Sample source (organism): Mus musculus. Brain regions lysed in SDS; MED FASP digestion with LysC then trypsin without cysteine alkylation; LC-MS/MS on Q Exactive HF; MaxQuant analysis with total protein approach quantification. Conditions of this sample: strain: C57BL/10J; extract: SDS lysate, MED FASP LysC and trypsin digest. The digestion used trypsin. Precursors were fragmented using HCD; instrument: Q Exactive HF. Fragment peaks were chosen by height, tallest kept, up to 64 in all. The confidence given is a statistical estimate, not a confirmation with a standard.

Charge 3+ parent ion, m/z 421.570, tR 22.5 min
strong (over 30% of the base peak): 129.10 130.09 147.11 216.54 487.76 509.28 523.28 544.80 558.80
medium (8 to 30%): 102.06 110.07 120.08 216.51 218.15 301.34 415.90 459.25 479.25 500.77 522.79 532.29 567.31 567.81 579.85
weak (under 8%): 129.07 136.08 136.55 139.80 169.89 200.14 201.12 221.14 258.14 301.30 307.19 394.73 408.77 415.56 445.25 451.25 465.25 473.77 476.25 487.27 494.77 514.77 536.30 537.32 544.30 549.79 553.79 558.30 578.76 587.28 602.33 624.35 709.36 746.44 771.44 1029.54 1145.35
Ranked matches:
  RQRLSFEGAAK [0.99]
Mods: none | Explained intensity: 59% | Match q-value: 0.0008 | Protein: Centromere protein V (Cenpv, Q9CXS4) | Residues: 101-111 | Species: Mus musculus
Peaks accounted for:
- 523.28: b9^2
- 544.80: y10-H2O^2
- 129.10: y1-H2O
- 130.09: y1-NH3
- 147.11: y1
- 487.76: b8^2
- 558.80: b10^2
- 459.25: b7^2
- 120.08: Imm-F
- 218.15: y2
- 102.06: Imm-E
- 415.90: precursor-NH3^3
- 479.25: b8-NH3^2
- 514.77: b9-NH3^2
- 415.56: precursor-H2O^3
- 221.14: b3^2
- 394.73: b6^2
- 201.12: y2-NH3
- 200.14: y2-H2O
- 129.07: int(GA)